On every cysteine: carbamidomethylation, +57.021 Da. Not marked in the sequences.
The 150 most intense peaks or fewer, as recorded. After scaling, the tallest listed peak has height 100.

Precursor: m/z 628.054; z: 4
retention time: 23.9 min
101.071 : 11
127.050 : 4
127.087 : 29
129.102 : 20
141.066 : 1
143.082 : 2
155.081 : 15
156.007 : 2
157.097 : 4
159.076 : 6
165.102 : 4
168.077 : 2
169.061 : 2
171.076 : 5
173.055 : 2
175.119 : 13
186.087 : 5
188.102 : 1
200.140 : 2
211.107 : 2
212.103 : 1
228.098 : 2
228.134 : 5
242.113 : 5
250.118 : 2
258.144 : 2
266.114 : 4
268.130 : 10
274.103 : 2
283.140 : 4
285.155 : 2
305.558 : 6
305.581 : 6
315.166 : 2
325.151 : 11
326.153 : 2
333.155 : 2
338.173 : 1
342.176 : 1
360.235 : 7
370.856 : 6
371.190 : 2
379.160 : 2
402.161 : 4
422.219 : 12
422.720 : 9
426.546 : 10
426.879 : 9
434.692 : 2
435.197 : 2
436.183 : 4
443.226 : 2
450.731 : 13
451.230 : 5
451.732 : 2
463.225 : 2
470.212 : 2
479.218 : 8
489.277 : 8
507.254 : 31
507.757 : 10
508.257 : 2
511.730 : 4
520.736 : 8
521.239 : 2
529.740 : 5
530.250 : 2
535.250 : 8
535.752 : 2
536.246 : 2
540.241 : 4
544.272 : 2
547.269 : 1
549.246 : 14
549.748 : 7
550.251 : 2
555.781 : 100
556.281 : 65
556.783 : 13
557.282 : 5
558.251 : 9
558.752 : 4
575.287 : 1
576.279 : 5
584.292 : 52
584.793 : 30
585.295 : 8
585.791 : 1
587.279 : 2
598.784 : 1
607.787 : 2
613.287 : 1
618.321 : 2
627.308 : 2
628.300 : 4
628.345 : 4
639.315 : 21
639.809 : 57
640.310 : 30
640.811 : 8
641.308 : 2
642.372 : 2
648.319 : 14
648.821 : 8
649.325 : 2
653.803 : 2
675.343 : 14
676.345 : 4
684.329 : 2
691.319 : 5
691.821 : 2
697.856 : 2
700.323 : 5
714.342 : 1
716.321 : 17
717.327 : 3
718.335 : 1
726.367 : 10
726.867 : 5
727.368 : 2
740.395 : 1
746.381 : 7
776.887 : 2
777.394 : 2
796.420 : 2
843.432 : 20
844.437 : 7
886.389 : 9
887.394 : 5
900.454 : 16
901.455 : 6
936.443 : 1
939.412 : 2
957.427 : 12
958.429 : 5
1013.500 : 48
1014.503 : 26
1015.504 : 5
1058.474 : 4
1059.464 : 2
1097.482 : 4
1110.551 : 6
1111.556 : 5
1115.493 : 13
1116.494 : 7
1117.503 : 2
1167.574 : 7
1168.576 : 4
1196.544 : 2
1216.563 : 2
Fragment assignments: 175.119 [y1], 360.235 [y3], 489.277 [y4], 618.321 [y5], 675.343 [y6], 338.173 [y6 2+], 746.381 [y7], 843.432 [y8], 422.219 [y8 2+], 900.454 [y9], 450.731 [y9 2+], 1013.500 [y10], 507.254 [y10 2+], 1110.551 [y11], 555.781 [y11 2+], 370.856 [y11 3+], 1167.574 [y12], 584.292 [y12 2+], 648.319 [y13 2+], 697.856 [y14 2+], 726.367 [y15 2+], 776.887 [y16 2+], 173.055 [b2], 274.103 [b3], 402.161 [b5], 587.279 [b7], 716.321 [b8], 886.389 [b10], 957.427 [b11], 479.218 [b11 2+], 1058.474 [b12], 529.740 [b12 2+], 1115.493 [b13], 558.251 [b13 2+], 607.787 [b14 2+], 700.323 [b16 2+], 547.269 [y11-NH3 2+], 575.287 [y12-H2O 2+], 639.315 [y13-H2O 2+], 639.809 [y13-NH3 2+], 434.692 [b10-H2O 2+], 939.412 [b11-H2O], 470.212 [b11-H2O 2+], 520.736 [b12-H2O 2+], 1097.482 [b13-H2O], 549.246 [b13-H2O 2+], 1196.544 [b14-H2O], 598.784 [b14-H2O 2+], 691.319 [b16-H2O 2+], 127.087 [int GP-CO], 129.102 [int GV-CO], 141.066 [int TG-H2O], 143.082 [int P[+15.9949]G-CO], 155.081 [int GP], 157.097 [int GV], 159.076 [int TG], 171.076 [int P[+15.9949]G], 186.087 [int QG], 200.140 [int AK], 211.107 [int PP[+15.9949]], 228.134 [int VQ], 242.113 [int P[+15.9949]GA], 258.144 [int TGV], 268.130 [int GPP[+15.9949]], 283.140 [int QGP], 285.155 [int GVQ], 315.166 [int KGE], 325.151 [int GPP[+15.9949]G], 342.176 [int GVQG], 101.071 [Q immonium], 326.153 [int GPP[+15.9949]G 13C], 371.190 [y11 3+ 13C], 422.720 [y8 2+ 13C], 435.197 [b10-H2O 2+ 13C], 451.230 [y9 2+ 13C], 451.732 [y9 2+ 13C2], 507.757 [y10 2+ 13C], 508.257 [y10 2+ 13C2], 521.239 [b12-H2O 2+ 13C], 549.748 [b13-H2O 2+ 13C], 550.251 [b13-H2O 2+ 13C2], 556.281 [y11 2+ 13C], 556.783 [y11 2+ 13C2], 557.282 [y11 2+ 13C3], 558.752 [b13 2+ 13C], 584.793 [y12 2+ 13C], 585.295 [y12 2+ 13C2], 640.310 [y13-NH3 2+ 13C], 640.811 [y13-NH3 2+ 13C2], 641.308 [y13-NH3 2+ 13C3], 648.821 [y13 2+ 13C], 649.325 [y13 2+ 13C2], 676.345 [y6 13C], 691.821 [b16-H2O 2+ 13C], 717.327 [b8 13C], 718.335 [b8 13C2], 726.867 [y15 2+ 13C], 727.368 [y15 2+ 13C2], 777.394 [y16 2+ 13C], 844.437 [y8 13C], 887.394 [b10 13C], 901.455 [y9 13C], 958.429 [b11 13C], 1014.503 [y10 13C], 1015.504 [y10 13C2], 1111.556 [y11 13C], 1116.494 [b13 13C], 1117.503 [b13 13C2], 1168.576 [y12 13C]
Top hit: GDTGAKGEP[+15.9949]GATGVQGPP[+15.9949]GPAGEEGKR, probability 75%
Precursor neutral mass: 2508.187 Da

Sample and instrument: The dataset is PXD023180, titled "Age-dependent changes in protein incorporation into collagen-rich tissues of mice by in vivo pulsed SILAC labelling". organism=Mus musculus. Recorded for this sample: treatment: pulsed SILAC heavy lysine diet. Proteolysis was carried out with trypsin. Acquired with HCD fragmentation.